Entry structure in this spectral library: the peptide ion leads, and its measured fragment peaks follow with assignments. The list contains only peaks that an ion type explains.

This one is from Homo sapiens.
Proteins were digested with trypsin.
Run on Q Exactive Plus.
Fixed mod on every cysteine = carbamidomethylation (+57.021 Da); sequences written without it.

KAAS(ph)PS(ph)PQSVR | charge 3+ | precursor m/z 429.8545
158.0925: 121 "y1-NH3", 175.1184: 717 "y1", 285.1544: 163 "y5-NH3++", 293.6679: 432 "y5++", 340.1983: 205 "b4-H3PO4",
361.2178: 1000 "y3", 472.2505: 350 "y4-NH3", 489.2786: 692 "y4", 586.3272: 499 "y5"
ID confidence: 99%

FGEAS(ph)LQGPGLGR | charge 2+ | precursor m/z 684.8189
120.0808: 428 "immonium F", 175.1192: 78 "y1", 177.1022: 42 "a2", 187.0708: 86 "int(GE)", 201.0866: 43 "int(EA)",
205.0971: 309 "b2", 232.1390: 186 "y2", 242.1501: 74 "int(LQ)", 258.1084: 34 "int(GEA)", 334.1385: 201 "b3",
402.2480: 43 "y4", 499.2993: 322 "y5", 556.3206: 1000 "y6", 866.4822: 327 "y9-H3PO4", 937.5174: 470 "y10-H3PO4"
ID confidence: 99%

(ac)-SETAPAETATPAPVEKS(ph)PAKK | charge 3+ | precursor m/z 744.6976
129.1021: 130 "y1-H2O", 130.0497: 109 "b1", 141.1018: 63 "int(AP-CO)", 147.1125: 36 "y1", 169.0970: 136 "int(AP)",
173.0920: 32 "int(TA)", 241.0809: 208 "b2-H2O", 259.0916: 72 "b2", 270.1445: 37 "int(TAP)", 275.2068: 32 "y2",
298.1390: 213 "int(PAE)", 332.1447: 46 "a3", 342.1288: 1000 "b3-H2O", 360.1391: 175 "b3", 399.1858: 83 "int(ETAP)",
413.1660: 386 "b4-H2O", 443.2962: 144 "y4", 470.2242: 88 "int(PAETA)", 483.2911: 86 "y9-H3PO4++", 512.3198: 87 "y5-H3PO4",
571.2710: 121 "int(PAETAT)", 852.4668: 598 "y17-H3PO4++", 901.4561: 311 "y17++", 965.5715: 114 "y9-H3PO4", 1063.5452: 105 "y9",
1133.6643: 378 "y11-H3PO4", 1231.6390: 251 "y11"
ID confidence: 99%